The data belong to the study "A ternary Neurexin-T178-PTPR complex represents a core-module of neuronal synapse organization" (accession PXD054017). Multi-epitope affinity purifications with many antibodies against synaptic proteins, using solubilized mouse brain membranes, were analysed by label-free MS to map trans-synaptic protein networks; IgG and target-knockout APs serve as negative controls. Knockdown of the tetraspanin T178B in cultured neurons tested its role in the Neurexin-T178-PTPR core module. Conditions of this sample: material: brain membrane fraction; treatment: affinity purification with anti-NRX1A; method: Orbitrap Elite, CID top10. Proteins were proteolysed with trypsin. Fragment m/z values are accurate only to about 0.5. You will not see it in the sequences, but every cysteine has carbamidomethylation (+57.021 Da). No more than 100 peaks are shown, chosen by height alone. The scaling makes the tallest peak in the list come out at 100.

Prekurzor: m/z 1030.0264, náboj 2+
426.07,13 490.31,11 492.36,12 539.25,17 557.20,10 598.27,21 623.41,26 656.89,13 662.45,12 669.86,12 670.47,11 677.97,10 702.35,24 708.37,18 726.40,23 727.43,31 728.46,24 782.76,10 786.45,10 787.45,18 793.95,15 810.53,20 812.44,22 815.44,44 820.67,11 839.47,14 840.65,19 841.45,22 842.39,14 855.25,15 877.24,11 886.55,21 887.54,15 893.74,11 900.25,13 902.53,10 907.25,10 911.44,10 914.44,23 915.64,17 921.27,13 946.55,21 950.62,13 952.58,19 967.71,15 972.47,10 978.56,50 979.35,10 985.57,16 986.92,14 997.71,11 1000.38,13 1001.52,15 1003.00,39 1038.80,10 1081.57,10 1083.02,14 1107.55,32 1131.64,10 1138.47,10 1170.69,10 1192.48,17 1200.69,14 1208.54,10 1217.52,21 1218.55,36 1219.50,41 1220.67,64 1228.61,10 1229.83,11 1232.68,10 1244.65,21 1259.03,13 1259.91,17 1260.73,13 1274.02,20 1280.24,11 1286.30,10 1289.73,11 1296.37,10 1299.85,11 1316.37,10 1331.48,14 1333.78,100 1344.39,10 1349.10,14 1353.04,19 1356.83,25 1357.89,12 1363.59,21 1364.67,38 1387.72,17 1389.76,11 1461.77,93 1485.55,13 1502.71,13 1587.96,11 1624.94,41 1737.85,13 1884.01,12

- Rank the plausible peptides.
  YRDGPLLYELLQYESSL [98%]

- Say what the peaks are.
  492.36 b4, 598.27 y5, 702.35 b6, 708.37 y6-H2O, 726.40 y6, 787.45 a7, 815.44 b7, 839.47 y7, 952.58 y8, 978.56 b8, 1081.57 y9, 1107.55 b9, 1220.67 b10, 1244.65 y10, 1333.78 b11, 1461.77 b12, 1624.94 y14

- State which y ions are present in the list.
  y5, y6, y7, y8, y9, y10 and y14.

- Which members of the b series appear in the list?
  b4, b6, b7, b8, b9, b10, b11 and b12.